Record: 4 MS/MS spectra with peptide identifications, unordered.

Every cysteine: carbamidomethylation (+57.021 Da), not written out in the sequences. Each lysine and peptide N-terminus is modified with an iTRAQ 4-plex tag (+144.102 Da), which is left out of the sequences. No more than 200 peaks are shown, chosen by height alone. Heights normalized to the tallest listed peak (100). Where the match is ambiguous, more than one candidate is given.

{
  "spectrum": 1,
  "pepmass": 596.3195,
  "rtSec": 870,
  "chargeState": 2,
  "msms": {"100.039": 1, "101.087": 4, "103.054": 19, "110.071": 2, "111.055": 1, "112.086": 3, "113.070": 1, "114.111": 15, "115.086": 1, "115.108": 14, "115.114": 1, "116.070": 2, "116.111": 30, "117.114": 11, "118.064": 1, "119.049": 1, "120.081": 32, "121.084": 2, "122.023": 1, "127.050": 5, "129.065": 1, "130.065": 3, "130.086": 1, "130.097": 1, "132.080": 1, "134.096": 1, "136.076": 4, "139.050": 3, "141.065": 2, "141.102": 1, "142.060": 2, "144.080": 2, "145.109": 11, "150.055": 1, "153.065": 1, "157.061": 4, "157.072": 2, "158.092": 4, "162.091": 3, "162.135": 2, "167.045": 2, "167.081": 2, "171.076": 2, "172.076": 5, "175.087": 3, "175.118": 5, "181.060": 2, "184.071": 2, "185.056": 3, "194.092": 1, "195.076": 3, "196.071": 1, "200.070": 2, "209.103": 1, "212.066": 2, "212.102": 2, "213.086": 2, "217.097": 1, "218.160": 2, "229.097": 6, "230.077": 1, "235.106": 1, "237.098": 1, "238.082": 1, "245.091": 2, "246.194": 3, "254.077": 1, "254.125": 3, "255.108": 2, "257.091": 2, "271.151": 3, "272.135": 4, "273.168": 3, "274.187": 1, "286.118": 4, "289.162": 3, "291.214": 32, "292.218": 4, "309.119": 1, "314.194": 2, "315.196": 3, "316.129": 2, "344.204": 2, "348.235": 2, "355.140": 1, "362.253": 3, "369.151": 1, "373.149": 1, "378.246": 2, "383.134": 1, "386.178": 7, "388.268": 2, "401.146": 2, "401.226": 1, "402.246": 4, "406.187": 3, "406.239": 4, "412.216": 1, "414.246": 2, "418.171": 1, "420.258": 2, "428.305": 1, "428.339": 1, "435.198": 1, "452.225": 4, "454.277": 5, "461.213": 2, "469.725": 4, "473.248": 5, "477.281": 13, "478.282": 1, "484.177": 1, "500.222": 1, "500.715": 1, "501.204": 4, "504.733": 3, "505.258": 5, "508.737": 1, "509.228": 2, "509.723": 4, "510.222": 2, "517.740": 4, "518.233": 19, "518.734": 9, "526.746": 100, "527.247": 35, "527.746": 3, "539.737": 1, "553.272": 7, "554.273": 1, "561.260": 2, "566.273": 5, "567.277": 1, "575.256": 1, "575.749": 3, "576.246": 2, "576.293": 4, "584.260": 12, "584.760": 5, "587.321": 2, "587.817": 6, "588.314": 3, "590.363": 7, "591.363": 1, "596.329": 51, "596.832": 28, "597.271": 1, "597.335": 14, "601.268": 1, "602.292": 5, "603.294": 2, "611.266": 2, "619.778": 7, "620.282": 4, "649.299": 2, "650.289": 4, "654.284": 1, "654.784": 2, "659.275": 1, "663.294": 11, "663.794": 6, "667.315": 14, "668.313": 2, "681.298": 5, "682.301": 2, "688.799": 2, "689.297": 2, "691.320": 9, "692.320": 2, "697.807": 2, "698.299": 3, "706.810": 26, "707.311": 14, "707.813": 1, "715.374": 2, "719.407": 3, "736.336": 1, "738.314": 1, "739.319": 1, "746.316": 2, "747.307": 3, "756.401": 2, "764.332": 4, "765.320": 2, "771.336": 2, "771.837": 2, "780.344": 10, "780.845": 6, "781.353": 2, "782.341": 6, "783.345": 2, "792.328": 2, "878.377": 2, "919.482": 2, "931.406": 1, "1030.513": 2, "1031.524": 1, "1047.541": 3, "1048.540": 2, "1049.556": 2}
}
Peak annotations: 291.214 -> y1 +K, 420.258 -> y2 +E, 477.281 -> y3 +G, 590.363 -> y4 +I, 719.407 -> y5 +E, 919.482 -> y7 +AE, 273.168 -> b1 +Q, 344.204 -> b2 +A, 473.248 -> b3 +E, 602.292 -> b4 +E, 715.374 -> b5 +I, 274.187 -> y1-NH3, 402.246 -> y2-H2O, 587.321 -> precursor-H2O 2+, 587.817 -> precursor-NH3 2+, 596.329 -> precursor 2+, 145.109 -> whole tag, 114.111 -> reporter ion, 115.108 -> reporter ion, 115.114 -> reporter ion, 116.111 -> reporter ion, 117.114 -> reporter ion, 292.218 -> y1 isotope, 478.282 -> y3 isotope, 588.314 -> precursor-NH3 2+ isotope, 591.363 -> y4 isotope, 596.832 -> precursor 2+ isotope, 597.335 -> precursor 2+ 2nd isotope, 603.294 -> b4 isotope
Potential peptides: {"QAEEIGEK": "highly likely, 90%"}
Modified residues: only the fixed ones
Calculated mass: 1190.6387 Da
Error: -11.9 ppm
Protein: Plectin (PLEC, Q15149)
Residues whose order the peaks leave open: none

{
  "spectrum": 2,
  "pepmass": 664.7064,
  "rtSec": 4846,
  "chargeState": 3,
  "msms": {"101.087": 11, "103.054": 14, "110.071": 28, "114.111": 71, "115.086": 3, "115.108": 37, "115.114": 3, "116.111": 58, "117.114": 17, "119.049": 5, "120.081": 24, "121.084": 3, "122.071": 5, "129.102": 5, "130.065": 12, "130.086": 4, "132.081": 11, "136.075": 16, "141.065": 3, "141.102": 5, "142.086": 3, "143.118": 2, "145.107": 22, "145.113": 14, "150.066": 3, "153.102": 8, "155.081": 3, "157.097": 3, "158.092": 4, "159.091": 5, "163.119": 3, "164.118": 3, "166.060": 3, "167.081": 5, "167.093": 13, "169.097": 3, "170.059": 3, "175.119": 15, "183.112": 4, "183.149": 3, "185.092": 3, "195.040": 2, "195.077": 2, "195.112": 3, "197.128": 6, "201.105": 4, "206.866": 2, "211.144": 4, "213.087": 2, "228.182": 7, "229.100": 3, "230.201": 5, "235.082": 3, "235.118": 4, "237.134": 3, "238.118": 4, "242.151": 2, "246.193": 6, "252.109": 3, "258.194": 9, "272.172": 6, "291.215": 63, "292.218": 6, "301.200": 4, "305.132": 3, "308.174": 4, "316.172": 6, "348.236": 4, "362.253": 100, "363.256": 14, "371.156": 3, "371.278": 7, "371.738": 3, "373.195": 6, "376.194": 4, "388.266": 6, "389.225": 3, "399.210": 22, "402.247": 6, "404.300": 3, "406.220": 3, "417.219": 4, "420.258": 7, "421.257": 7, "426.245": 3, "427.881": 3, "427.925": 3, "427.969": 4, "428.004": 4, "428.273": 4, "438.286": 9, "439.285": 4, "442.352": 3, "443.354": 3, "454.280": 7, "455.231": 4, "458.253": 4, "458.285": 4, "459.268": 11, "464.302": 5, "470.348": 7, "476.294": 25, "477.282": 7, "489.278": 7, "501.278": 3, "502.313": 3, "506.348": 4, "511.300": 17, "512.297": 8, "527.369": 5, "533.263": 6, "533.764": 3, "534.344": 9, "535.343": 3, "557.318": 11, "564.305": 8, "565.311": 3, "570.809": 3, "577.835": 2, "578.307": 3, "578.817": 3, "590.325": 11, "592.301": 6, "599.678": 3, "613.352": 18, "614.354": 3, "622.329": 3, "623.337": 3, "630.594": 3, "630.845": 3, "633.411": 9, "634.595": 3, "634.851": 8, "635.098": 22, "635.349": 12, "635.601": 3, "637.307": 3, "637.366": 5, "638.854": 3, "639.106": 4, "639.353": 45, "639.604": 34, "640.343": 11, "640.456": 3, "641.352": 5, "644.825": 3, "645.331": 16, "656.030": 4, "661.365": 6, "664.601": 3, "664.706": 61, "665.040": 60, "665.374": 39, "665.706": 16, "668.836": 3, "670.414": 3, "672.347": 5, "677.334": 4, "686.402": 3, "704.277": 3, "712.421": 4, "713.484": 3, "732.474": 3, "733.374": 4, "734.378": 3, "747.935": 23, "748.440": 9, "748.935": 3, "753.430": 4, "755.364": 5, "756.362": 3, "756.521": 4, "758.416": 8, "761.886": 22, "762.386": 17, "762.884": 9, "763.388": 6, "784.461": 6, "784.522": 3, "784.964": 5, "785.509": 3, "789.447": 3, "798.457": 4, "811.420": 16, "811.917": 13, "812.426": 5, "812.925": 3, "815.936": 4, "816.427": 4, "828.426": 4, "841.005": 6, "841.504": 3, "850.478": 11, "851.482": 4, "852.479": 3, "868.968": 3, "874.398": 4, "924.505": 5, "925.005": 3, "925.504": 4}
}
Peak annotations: 291.215 -> y1 +K, 362.253 -> y2 +A, 477.282 -> y3 +D, 637.307 -> y4 +C, 533.263 -> y8 2+, 733.374 -> y11 2+ +LMR, 761.886 -> y12 2+ +G, 811.420 -> y13 2+ +V, 258.194 -> b1 +L, 371.278 -> b2 +I, 470.348 -> b3 +V, 527.369 -> b4 +G, 640.456 -> b5 +L, 464.302 -> b7 2+ +MR, 758.416 -> b12 2+, 815.936 -> b13 2+ +D, 459.268 -> y3-H2O, 230.201 -> a1, 442.352 -> a3, 664.706 -> precursor 3+, 458.253 -> internal GLMR, 704.277 -> internal PPAYCD, 136.075 -> immonium Y, 114.111 -> reporter ion, 115.108 -> reporter ion, 115.114 -> reporter ion, 116.111 -> reporter ion, 117.114 -> reporter ion, 292.218 -> y1 isotope, 363.256 -> y2 isotope, 533.764 -> y8 2+ isotope, 665.040 -> precursor 3+ isotope, 665.374 -> precursor 3+ 2nd isotope, 665.706 -> precursor 3+ 3rd isotope, 762.386 -> y12 2+ isotope, 762.884 -> y12 2+ 2nd isotope, 763.388 -> y12 2+ 3rd isotope, 811.917 -> y13 2+ isotope, 812.426 -> y13 2+ 2nd isotope, 812.925 -> y13 2+ 3rd isotope
Potential peptides: {"LIVGLMRPPAYCDAK": "almost certain, 98%"}
Modified residues: only the fixed ones
Calculated mass: 1991.0940 Da
Error: +1.7 ppm
Protein: Annexin A6 (ANXA6, P08133)
Residues whose order the peaks leave open: M6-R7, P8-Y11

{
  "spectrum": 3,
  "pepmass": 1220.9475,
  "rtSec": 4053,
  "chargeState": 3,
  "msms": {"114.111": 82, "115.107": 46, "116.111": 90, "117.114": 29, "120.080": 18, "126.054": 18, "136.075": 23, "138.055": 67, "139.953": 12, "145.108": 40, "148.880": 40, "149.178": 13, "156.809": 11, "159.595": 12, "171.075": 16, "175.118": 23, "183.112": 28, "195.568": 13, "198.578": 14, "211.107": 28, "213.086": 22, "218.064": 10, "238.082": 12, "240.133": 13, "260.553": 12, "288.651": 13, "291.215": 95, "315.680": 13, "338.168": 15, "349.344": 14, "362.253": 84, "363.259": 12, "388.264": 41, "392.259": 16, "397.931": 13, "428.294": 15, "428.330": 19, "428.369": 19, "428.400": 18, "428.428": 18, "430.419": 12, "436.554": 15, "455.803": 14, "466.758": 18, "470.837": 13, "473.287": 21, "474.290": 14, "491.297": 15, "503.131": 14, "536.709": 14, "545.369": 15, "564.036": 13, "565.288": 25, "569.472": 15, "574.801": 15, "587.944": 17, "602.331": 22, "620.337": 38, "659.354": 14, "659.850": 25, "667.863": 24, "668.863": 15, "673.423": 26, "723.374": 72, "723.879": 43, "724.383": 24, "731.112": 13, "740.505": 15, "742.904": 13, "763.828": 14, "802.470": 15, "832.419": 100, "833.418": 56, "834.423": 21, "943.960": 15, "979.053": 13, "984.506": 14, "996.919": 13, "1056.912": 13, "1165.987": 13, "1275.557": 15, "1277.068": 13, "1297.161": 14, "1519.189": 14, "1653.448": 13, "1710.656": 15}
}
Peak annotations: 291.215 -> y1 +K, 362.253 -> y2 +A, 491.297 -> y3 +E, 620.337 -> y4 +E, 832.419 -> y6 +PD, 545.369 -> b2 +QK, 673.423 -> b3 +Q, 802.470 -> b4 +E, 659.354 -> b9 2+, 723.374 -> b10 2+ +Q, 473.287 -> y3-H2O, 602.331 -> y4-H2O, 565.288 -> b7-H2O 2+, 145.108 -> whole tag, 114.111 -> reporter ion, 115.107 -> reporter ion, 116.111 -> reporter ion, 117.114 -> reporter ion, 363.259 -> y2 isotope, 474.290 -> y3-H2O isotope, 723.879 -> b10 2+ isotope, 724.383 -> b10 2+ 2nd isotope, 833.418 -> y6 isotope, 834.423 -> y6 2nd isotope
Potential peptides: {"QKQEEESLGQVTDQVEVNAQNSVPDEEAK": "highly likely, 90%"}
Modified residues: only the fixed ones
Calculated mass: 3659.8128 Da
Error: +2.2 ppm
Protein: Caldesmon (CALD1, Q05682)
Residues whose order the peaks leave open: Q1-K2, E5-G9, V11-V23, P24-D25

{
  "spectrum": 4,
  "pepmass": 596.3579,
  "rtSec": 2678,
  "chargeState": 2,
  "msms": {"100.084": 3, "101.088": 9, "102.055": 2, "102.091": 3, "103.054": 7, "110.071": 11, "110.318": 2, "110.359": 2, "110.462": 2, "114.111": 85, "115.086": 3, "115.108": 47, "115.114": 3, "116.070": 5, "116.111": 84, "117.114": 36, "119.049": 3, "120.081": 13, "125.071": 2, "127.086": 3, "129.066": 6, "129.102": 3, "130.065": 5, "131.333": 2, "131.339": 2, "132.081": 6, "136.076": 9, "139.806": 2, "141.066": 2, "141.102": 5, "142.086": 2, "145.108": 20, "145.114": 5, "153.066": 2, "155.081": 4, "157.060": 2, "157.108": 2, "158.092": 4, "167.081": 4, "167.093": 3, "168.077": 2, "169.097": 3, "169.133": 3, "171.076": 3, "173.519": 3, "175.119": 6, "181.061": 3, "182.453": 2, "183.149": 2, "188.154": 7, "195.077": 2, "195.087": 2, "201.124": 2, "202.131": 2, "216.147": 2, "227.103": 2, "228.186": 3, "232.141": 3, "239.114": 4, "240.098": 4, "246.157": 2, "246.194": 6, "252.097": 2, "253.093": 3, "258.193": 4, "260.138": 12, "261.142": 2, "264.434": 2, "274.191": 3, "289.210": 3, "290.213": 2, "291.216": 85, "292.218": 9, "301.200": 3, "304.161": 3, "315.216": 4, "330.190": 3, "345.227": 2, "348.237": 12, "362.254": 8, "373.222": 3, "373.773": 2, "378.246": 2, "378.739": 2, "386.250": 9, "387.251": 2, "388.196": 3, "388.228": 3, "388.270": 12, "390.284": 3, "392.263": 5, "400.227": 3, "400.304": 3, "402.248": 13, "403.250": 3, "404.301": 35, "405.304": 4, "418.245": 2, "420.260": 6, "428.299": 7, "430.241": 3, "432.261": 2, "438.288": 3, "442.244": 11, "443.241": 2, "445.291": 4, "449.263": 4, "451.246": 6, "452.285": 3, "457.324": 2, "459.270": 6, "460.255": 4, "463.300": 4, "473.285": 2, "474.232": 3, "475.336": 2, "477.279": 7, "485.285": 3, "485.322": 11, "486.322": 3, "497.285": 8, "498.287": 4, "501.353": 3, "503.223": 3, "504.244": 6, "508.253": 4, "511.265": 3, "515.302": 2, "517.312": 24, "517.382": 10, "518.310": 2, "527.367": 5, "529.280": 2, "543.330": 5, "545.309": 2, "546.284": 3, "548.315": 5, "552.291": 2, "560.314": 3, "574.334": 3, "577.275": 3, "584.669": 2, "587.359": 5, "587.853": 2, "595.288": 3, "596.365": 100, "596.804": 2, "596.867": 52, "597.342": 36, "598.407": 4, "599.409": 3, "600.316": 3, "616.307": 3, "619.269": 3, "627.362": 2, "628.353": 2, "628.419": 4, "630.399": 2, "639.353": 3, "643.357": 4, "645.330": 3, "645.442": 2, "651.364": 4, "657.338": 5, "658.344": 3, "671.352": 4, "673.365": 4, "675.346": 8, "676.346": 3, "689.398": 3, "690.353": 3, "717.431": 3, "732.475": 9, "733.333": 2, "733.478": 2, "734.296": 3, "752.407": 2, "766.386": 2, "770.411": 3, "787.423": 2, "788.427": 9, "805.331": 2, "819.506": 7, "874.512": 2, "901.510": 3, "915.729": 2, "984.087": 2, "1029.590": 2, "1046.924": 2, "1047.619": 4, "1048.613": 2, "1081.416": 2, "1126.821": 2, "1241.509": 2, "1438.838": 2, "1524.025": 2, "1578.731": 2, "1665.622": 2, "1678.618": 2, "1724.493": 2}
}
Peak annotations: 291.216 -> y1 +K, 404.301 -> y2 +L, 517.382 -> y3 +L, 645.442 -> y4 +Q, 732.475 -> y5 +S, 819.506 -> y6 +S, 260.138 -> b1 +D, 373.222 -> b2 +L, 460.255 -> b3 +S, 675.346 -> b5 +SQ, 788.427 -> b6 +L, 901.510 -> b7 +L, 274.191 -> y1-NH3, 628.419 -> y4-NH3, 442.244 -> b3-H2O, 529.280 -> b4-H2O, 657.338 -> b5-H2O, 770.411 -> b6-H2O, 232.141 -> a1, 345.227 -> a2, 432.261 -> a3, 587.359 -> precursor-H2O 2+, 587.853 -> precursor-NH3 2+, 596.365 -> precursor 2+, 145.108 -> whole tag, 114.111 -> reporter ion, 115.108 -> reporter ion, 115.114 -> reporter ion, 116.111 -> reporter ion, 117.114 -> reporter ion, 261.142 -> b1 isotope, 292.218 -> y1 isotope, 405.304 -> y2 isotope, 596.867 -> precursor 2+ isotope, 658.344 -> b5-H2O isotope, 676.346 -> b5 isotope, 733.478 -> y5 isotope
Potential peptides: {"DLSSQLLK": "almost certain, 99%"}
Modified residues: only the fixed ones
Calculated mass: 1190.7114 Da
Error: -8.5 ppm
Protein: Cytoplasmic dynein 1 heavy chain 1 (DYNC1H1, Q14204)
Residues whose order the peaks leave open: none

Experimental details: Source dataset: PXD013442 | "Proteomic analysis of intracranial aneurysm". Sample origin: Homo sapiens. Sample conditions: material: brain vessel tissue; groups in itraq mix: control and three intracranial aneurysm subgroups (pooled). The digestion used trypsin. These are HCD spectra acquired on LTQ Orbitrap.